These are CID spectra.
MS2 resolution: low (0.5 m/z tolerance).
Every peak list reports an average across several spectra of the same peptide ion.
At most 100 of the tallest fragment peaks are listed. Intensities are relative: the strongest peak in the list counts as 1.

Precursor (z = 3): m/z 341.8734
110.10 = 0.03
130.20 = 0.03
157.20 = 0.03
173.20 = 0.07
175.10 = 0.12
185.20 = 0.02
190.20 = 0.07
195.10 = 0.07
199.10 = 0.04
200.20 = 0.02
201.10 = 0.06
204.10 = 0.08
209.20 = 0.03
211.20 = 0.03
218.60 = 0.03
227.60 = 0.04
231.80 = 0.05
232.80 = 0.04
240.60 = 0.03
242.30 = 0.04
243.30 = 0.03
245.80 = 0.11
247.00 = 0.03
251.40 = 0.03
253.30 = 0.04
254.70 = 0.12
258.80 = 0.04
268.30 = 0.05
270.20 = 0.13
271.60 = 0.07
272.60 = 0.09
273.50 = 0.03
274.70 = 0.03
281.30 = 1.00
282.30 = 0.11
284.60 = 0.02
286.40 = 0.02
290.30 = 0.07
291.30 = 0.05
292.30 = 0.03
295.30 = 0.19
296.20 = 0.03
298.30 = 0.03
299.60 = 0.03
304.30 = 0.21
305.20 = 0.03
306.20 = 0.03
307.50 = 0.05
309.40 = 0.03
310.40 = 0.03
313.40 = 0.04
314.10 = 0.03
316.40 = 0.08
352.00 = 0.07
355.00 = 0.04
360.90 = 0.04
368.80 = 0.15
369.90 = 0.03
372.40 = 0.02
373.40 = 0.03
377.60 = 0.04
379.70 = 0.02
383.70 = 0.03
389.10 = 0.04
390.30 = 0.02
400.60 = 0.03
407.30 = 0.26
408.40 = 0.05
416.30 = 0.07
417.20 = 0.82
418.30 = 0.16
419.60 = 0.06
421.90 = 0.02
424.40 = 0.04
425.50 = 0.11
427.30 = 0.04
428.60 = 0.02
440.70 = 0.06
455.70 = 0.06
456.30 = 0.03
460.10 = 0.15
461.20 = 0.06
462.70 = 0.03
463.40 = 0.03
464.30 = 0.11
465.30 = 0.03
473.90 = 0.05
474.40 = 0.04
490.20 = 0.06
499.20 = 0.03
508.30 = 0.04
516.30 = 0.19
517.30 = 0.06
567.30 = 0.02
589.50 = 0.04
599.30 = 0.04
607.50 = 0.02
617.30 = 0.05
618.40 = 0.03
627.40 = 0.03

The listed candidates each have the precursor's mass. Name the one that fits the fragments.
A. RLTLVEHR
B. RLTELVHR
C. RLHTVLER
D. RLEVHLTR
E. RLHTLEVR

The peptide is RLHTVLER (C).

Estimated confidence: 99%
Ions assigned:
- 110.10: Imm-H
- 175.10: y1+
- 204.10: b3++
- 245.80: b4-H2O++
- 254.70: b4++
- 270.20: b2+
- 295.30: b5-H2O++
- 304.30: b5++ or y2+
- 368.80: y6-H2O++
- 407.30: b3+
- 408.40: b3+ iso1
- 417.20: y3+
- 418.30: y3+ iso1
- 425.50: b7++ or y7-H2O++
- 508.30: b4+
- 516.30: y4+
- 517.30: y4+ iso1